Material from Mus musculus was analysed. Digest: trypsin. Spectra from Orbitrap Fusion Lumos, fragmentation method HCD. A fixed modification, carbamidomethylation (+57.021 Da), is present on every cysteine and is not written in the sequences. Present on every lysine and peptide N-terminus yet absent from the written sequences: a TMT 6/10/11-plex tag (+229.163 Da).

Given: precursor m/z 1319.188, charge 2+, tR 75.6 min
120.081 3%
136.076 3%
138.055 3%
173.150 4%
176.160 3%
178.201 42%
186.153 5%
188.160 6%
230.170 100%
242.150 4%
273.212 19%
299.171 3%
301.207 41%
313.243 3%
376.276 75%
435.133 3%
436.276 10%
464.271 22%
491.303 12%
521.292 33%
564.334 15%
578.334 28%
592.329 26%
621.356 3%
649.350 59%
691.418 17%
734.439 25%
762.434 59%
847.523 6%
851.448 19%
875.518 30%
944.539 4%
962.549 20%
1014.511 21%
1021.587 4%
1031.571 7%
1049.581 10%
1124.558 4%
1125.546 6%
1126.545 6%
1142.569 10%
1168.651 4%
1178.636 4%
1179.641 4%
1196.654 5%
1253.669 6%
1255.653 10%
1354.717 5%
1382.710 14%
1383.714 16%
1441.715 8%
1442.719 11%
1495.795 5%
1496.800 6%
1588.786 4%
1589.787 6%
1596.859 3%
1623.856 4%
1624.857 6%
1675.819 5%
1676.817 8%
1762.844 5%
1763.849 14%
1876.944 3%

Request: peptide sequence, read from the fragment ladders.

From precursor m/z 1319.188 and charge 2+, the neutral mass comes to 2636.361 Da.

Take water plus a proton (19.018) as the start and read the y series from the C-terminus:
y1 376.276: +357.258 = K(+229.16)
y2 491.303: +115.027 = D
y3 578.334: +87.031 = S
y4 691.418: +113.084 = L/I
y5 851.448: +160.030 = C(+57.02)
y6 1014.511: +163.063 = Y
y7 1142.569: +128.058 = Q
y8 1255.653: +113.084 = L/I
y? 1441.715: +186.062 = a mass that would fit W, or A + D, or E + G
y? 1588.786: +147.071 = F
y? 1675.819: +87.033 = S
y? 1762.844: +87.025 = S
The whole peptide (MH+) lies 874.52 above the last y ion, matching a gap of unknown composition

b ladder as read from the N-terminus, with a proton (1.007) as the base:
b1 301.207: +300.200 = A with the terminal +229.16
b2 464.271: +163.064 = Y
b3 521.292: +57.021 = G
b4 592.329: +71.037 = A
b5 649.350: +57.021 = G
b6 762.434: +113.084 = L/I
b7 875.518: +113.084 = L/I
b8 962.549: +87.031 = S
b9 1049.581: +87.032 = S
b10 1196.654: +147.073 = F
b11 1253.669: +57.015 = G
b12 1382.710: +129.041 = E
b13 1495.795: +113.085 = L/I
b14 1623.856: +128.061 = Q

Answer: the peptide is AYGAGLLSSFGELQYCLSDK, with calculated mass 2636.356 Da. These steps cannot tell L from I.

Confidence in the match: very strong, 99%
Identified fragments:
imm F 120.081
imm Y 136.076
cleaved tag 230.170
internal LQ 242.150
a1 273.212
internal GAGL 299.171
b1 301.207
y1 376.276
a2 436.276
b2 464.271
y2 491.303
b3 521.292
a4 564.334
y3 578.334
b4 592.329
a5 621.356
b5 649.350
y4 691.418
a6 734.439
b6 762.434
a7 847.523
y5 851.448
b7 875.518
b8-H2O 944.539
b8 962.549
y6 1014.511
a9 1021.587
b9-H2O 1031.571
b9 1049.581
y7-H2O 1124.558
y7-NH3 1125.546
y7-NH3 M+1 1126.545
y7 1142.569
a10 1168.651
b10-H2O 1178.636
b10-H2O M+1 1179.641
b10 1196.654
b11 1253.669
y8 1255.653
a12 1354.717
b12 1382.710
b12 M+1 1383.714
y10 1441.715
y10 M+1 1442.719
b13 1495.795
b13 M+1 1496.800
y11 1588.786
y11 M+1 1589.787
b14 1623.856
b14 M+1 1624.857
y12 1675.819
y12 M+1 1676.817
y13 1762.844